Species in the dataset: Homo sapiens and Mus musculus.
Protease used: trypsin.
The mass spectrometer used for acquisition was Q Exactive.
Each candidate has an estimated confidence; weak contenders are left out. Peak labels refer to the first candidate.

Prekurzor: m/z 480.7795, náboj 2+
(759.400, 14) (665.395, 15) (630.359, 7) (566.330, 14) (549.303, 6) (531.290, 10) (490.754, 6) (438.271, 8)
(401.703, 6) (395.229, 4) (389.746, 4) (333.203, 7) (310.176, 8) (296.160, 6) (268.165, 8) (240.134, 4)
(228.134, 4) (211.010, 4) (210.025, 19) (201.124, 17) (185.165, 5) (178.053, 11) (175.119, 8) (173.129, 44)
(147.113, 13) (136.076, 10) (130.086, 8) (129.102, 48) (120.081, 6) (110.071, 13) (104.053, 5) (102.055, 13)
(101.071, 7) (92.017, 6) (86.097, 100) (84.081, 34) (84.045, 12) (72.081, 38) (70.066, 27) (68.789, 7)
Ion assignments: imm(V) = 72.081, a1 = 84.045, imm(K-NH3) = 84.081, imm(L/I) = 86.097, imm(Q) = 101.071, y1-H2O = 129.102, y1-NH3 = 130.086, imm(Y) = 136.076, y1 = 147.113, int. VQ = 228.134, a3 = 268.165, b3 = 296.160, y2 = 310.176, y5²⁺ = 333.203, y6²⁺ = 389.746, b4 = 395.229, y3 = 438.271, y4-NH3 = 549.303, y4 = 566.330, y5 = 665.395
Suggested sequence: (-17.03)-QAIVQKYK, 0.99
Modifications: cyclisation to pyroglutamate on the N-terminus; Intensity explained: 61%; Backbone bonds with an ion: 6 of 7; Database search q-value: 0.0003; Observed mass: 959.544 Da; Stretches of unproven order: Q1-A2